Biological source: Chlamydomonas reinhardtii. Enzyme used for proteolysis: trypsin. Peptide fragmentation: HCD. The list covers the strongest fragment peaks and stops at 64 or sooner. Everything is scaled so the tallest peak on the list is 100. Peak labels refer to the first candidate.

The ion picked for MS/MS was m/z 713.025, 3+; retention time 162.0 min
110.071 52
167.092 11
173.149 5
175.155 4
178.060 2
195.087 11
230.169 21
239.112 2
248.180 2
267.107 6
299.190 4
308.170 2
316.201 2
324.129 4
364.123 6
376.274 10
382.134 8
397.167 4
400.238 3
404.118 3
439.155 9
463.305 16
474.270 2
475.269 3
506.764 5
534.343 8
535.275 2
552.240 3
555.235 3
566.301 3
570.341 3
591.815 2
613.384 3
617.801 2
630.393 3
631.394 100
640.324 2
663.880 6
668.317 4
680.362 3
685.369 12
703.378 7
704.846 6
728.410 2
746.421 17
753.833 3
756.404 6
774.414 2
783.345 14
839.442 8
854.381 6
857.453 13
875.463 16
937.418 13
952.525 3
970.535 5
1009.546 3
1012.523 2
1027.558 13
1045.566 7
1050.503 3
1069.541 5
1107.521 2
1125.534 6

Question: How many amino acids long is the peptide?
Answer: A total of 16 residues.

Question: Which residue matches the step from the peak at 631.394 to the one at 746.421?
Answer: The separation is 115.027, consistent with aspartate (D) at residue mass 115.027.

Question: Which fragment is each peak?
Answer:
  110.07 imm(H)
  167.09 internal-GH-28
  195.09 internal-GH
  230.17 whole tag
  239.11 internal-HE-28
  267.11 internal-HE
  308.17 internal-LGH
  316.20 y_4^2+
  324.13 internal-GHE
  364.12 internal-HED-18
  376.27 y_1
  382.13 internal-HED
  397.17 b_1
  400.24 b_2-98
  439.16 internal-GHED
  463.31 y_2
  506.76 y_7^2+
  534.34 y_3
  535.28 y_8^2+
  555.24 b_3
  570.34 b_4-98
  591.82 y_9^2+
  613.38 y_4-18
  631.39 y_4
  640.32 a_4
  668.32 b_4
  680.36 precursor-98^3+
  685.37 b_5-98
  704.85 b_12-98^2+
  728.41 y_5-18
  746.42 y_5
  753.83 b_12^2+
  756.40 b_6-98
  783.35 b_5
  854.38 b_6
  857.45 b_7-98
  875.46 y_6
  937.42 b_7-18
  970.54 b_8-98
  1012.52 y_7
  1027.56 b_9-98
  1050.50 b_8-18
  1069.54 y_8
  1107.52 b_9-18
  1125.53 b_9

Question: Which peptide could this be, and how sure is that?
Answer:
#1 (+229.16)-S(+79.97)TGLDATLGHEDPASK(+229.16) (98%)

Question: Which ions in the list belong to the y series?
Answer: y1, y2, y3, y4, y5, y6, y7, y8 and y9.

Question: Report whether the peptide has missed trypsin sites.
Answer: Zero missed sites.

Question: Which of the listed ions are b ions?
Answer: b1, b3, b4, b5, b6, b9 and b12.

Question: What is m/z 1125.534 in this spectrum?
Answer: The signal at m/z 1125.534 is annotated b_9: the first 9 residues (STGLDATLG), charge 1+.